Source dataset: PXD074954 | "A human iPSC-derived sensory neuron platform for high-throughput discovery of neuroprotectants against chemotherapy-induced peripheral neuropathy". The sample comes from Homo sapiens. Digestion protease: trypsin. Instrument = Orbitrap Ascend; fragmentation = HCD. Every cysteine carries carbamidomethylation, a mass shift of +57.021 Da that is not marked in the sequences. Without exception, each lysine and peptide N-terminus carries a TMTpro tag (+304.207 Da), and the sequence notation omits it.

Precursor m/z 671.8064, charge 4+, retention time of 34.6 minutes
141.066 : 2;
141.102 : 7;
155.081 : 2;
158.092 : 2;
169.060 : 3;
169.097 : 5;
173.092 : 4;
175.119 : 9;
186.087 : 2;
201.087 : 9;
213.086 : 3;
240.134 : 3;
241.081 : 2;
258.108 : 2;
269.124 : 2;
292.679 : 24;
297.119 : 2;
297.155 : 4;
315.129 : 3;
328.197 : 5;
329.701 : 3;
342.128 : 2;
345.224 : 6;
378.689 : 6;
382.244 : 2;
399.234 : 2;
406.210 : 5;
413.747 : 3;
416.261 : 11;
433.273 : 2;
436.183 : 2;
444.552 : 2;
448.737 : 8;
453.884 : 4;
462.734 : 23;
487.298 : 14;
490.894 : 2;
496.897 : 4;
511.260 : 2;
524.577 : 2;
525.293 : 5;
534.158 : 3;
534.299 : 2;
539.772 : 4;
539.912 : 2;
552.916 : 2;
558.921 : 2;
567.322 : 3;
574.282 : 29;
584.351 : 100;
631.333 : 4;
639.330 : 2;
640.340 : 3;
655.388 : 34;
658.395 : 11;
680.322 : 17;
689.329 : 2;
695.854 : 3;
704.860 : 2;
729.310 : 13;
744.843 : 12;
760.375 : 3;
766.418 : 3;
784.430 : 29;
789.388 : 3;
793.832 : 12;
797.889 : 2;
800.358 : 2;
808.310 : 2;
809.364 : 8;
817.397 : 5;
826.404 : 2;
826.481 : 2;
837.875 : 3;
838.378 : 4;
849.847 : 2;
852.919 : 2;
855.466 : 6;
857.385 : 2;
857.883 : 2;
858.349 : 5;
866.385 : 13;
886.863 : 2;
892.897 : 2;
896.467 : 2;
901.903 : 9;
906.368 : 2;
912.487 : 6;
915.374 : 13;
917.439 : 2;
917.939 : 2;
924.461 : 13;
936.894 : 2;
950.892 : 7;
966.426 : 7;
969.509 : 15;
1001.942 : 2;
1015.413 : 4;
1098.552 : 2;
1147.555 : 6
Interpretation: QRS[+79.9663]PAPGS[+79.9663]PDEEGGAEAPAAGIR, probability 0.99
PTMs: phosphorylation on S3 and phosphorylation on S8
Chemical formula: C99[13C]7H173N31[15N]2O44P2
Calculated mass: 2683.1965 Da
Bonds covered: 17 of 22
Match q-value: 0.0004
Protein: Synemin (SYNM, O15061)
Location: 1042-1064
Observed mass: 2683.196 Da
Order not shown by the fragments: R2-S3, P4-A5, S8-D10, G21-I22
Peak labels: internal PA-28 141.102, internal PG 155.081, y(1)-17 158.092, internal PA 169.097, internal AE-28 173.092, y(1) 175.119, internal GGA 186.087, internal AE 201.087, internal PD 213.086, internal APA 240.134, internal GAE 258.108, y(6)(2+) 292.679, internal PAAG 297.155, internal EGGA 315.129, y(7)(2+) 328.197, b(3)-98(2+) 329.701, internal PDE 342.128, y(3) 345.224, b(3)(2+) 378.689, y(4)-17 399.234, b(5)-98(2+) 413.747, y(4) 416.261, b(1) 433.273, b(5)(2+) 462.734, y(5) 487.298, b(6)(2+) 511.260, internal PGS[+79.9663]PD 534.158, b(7)(2+) 539.772, y(6)-17 567.322, b(8)-98(2+) 574.282, y(6) 584.351, y(7) 655.388, b(3)-98 658.395, b(10)-98(2+) 680.322, b(10)(2+) 729.310, b(11)-98(2+) 744.843, y(8)-18 766.418, y(8) 784.430, b(11)(2+) 793.832, b(12)-98(2+) 809.364, b(5)-98 826.481, b(13)-98(2+) 837.875, b(13)-98(2+) iso1 838.378, b(12)-17(2+) 849.847, y(9) 855.466, b(12)(2+) 858.349, b(14)-98(2+) 866.385, b(13)(2+) 886.863, a(5) 896.467, b(15)-98(2+) 901.903, b(14)-18(2+) 906.368, y(10) 912.487, b(14)(2+) 915.374, b(5) 924.461, b(15)(2+) 950.892, b(16)-98(2+) 966.426, y(11) 969.509, b(17)-98(2+) 1001.942, b(16)(2+) 1015.413, y(12) 1098.552, b(8)-98 1147.555